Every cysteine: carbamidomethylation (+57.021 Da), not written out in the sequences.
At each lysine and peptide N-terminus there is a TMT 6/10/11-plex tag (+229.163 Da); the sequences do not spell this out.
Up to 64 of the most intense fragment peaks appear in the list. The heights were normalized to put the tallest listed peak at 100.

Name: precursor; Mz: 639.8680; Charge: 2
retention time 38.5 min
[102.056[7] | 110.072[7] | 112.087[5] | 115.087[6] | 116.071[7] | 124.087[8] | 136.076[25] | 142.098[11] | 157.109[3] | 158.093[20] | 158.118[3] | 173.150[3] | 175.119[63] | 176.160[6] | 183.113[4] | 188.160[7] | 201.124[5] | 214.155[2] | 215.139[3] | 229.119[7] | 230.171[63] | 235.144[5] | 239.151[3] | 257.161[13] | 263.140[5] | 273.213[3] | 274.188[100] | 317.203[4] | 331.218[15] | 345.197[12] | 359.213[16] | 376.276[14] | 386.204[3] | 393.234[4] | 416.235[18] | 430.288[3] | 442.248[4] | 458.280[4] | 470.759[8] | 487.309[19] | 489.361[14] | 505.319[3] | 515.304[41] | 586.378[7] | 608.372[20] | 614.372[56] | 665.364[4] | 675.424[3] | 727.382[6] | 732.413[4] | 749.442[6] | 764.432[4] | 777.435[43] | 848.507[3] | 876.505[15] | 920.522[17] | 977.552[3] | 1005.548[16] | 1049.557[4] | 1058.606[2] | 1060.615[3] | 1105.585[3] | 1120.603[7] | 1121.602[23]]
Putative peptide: EGVVYVEVR (99%)
PTMs: only the fixed ones | Mass error: +2.5 ppm | Share of listed intensity explained: 74% | Cleavages seen: 8 of 8 | Source protein: Adenosine deaminase (Ada, P03958) | Residues: 93-101 | Precursor neutral mass: 1277.721 Da
Labelled peaks: {"175.119": "y1", "274.188": "y2", "665.364": "y5", "764.432": "y6", "920.522": "y8", "359.213": "b1", "416.235": "b2", "515.304": "b3", "614.372": "b4", "777.435": "b5", "876.505": "b6", "1005.548": "b7", "157.109": "y1-H2O", "158.093": "y1-NH3", "257.161": "y2-NH3", "386.204": "y3-NH3", "331.218": "a1", "487.309": "a3", "586.378": "a4", "749.442": "a5", "848.507": "a6", "977.552": "a7", "201.124": "int. VE-CO", "229.119": "int. VE", "235.144": "int. VY-CO", "263.140": "int. VY", "102.056": "Imm-E", "112.087": "Imm-R-NH3", "136.076": "Imm-Y", "230.171": "tag ion"}

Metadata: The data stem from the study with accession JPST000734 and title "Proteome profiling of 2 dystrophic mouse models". The sample was taken from Mus musculus. Sample details: strain: C57BL/6 background; material: tibialis anterior muscle; health: mixed: healthy and Duchenne muscular dystrophy models; multiplexed genotypes: wild type, mdx, mdx52 (3 mice each); fraction: IEF fraction 42. Peptides were generated by digestion with trypsin. MS2 spectra: HCD, acquired on Q Exactive.